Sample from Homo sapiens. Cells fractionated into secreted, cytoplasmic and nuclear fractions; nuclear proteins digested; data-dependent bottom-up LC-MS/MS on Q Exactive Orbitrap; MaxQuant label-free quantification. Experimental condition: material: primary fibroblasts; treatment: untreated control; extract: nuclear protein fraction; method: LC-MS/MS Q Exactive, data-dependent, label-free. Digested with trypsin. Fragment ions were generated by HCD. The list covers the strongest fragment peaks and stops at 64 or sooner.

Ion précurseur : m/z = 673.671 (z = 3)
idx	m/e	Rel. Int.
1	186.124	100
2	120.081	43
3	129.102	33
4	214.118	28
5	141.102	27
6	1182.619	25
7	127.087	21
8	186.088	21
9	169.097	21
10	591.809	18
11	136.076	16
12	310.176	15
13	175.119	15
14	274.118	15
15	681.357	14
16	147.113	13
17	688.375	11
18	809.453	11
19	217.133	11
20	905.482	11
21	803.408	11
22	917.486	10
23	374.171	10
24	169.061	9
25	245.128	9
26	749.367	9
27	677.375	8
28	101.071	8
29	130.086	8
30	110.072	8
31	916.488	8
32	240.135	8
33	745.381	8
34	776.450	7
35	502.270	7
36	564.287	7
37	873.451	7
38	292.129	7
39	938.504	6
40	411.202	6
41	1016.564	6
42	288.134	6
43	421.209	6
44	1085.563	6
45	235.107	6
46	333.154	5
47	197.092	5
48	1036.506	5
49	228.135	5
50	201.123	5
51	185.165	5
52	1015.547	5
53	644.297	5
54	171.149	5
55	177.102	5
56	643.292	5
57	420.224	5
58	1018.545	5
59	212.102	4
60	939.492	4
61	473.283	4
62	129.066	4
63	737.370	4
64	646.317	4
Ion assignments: a2 186.124, immonium F 120.081, y1-18 129.102, b2 214.118, y10 1182.619, int(GQ) 186.088, y10^2+ 591.809, immonium Y 136.076, y2 310.176, y6 681.357, y1 147.113, y7 809.453, int(FP-28) 217.133, int(PFE) 374.171, int(FP) 245.128, immonium Q 101.071, y1-17 130.086, int(QY) 292.129, y3-17 421.209, y9 1085.563, int(FS) 235.107, int(GQF) 333.154, b2-17 197.092, int(VQ) 228.135, y3-18 420.224, y13^2+ 737.370, int(PFEKGS) 646.317
Leading candidate: NVGQFSGFPFEKGSVQYK
Estimated probability: 99%
Mods: none
Share of listed intensity explained: 58%
Cleavages seen: 8 of 17
Source protein: Protein DEK (DEK, P35659)
Species: Homo sapiens
Measured neutral mass: 2017.991 Da
Residues whose order the peaks leave open: N1-V2, G3-F5, S6-F8, F10-E11, G13-Q16